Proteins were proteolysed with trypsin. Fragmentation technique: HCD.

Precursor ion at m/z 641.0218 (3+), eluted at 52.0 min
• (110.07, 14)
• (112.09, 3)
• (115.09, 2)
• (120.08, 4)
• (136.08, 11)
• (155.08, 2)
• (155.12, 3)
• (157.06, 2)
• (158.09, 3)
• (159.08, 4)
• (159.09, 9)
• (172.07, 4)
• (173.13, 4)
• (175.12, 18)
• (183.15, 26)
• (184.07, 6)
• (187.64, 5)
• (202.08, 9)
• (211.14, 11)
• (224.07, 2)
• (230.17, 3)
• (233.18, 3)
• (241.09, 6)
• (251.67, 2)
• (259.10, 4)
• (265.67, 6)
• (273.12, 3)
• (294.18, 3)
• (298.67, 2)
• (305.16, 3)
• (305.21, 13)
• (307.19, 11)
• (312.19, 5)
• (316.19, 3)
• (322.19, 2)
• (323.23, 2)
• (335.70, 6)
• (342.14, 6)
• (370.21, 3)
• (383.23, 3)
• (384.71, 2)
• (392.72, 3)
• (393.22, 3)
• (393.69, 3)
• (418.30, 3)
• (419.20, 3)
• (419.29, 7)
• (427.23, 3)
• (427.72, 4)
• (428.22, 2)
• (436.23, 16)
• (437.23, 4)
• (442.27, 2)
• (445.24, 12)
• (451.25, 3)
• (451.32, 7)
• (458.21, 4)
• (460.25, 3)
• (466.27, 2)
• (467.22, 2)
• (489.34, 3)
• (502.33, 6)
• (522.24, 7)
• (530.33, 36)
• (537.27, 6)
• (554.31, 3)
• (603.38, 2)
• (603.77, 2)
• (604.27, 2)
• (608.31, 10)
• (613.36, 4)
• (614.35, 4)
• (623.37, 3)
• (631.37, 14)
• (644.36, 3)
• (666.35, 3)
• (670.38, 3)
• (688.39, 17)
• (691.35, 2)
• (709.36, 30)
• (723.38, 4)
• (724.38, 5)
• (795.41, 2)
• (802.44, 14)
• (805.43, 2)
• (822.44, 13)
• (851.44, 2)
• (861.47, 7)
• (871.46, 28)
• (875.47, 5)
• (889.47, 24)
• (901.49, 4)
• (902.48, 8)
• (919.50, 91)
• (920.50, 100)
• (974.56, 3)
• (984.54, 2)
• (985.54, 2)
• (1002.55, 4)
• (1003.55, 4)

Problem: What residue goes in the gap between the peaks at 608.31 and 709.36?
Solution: The match is threonine (T): gap 101.05, residue mass 101.05.

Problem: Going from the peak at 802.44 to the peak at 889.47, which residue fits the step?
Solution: The separation is 87.03, consistent with serine (S) at residue mass 87.03.

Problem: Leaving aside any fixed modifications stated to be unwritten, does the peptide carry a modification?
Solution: Modified: yes (a TMTpro tag on the N-terminus).

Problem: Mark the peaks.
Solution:
175.12  y1
322.19  y2
436.23  y3
537.27  y4
608.31  y5
709.36  y6
822.44  y7
919.50  y8
460.25  y8++
530.33  b2
631.37  b3
688.39  b4
802.44  b5
889.47  b6
1002.55  b7
158.09  y1-NH3
305.16  y2-NH3
419.20  y3-NH3
691.35  y6-H2O
805.43  y7-NH3
901.49  y8-H2O
902.48  y8-NH3
451.25  y8-H2O++
613.36  b3-H2O
614.35  b3-NH3
670.38  b4-H2O
871.46  b6-H2O
984.54  b7-H2O
502.33  a2
603.38  a3
861.47  a6
974.56  a7
159.08  int. TG
172.07  int. GN
183.15  int. IP-CO
184.07  int. NS-H2O
202.08  int. NS
211.14  int. IP
241.09  int. GNS-H2O
259.10  int. GNS
273.12  int. TGN
294.18  int. PLT-H2O
312.19  int. PLT
383.23  int. PLTA
112.09  R-NH3 immonium
120.08  F immonium
305.21  whole tag
920.50  y8 13C
985.54  b7-H2O 13C
1003.55  b7 13C

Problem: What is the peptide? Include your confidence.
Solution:
#1 [+304.2071]-PQTGNSIPLTATNFR	very strong

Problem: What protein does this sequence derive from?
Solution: Nuclear factor related to kappa-B-binding protein (NFRKB, Q6P4R8), residues 932 to 946.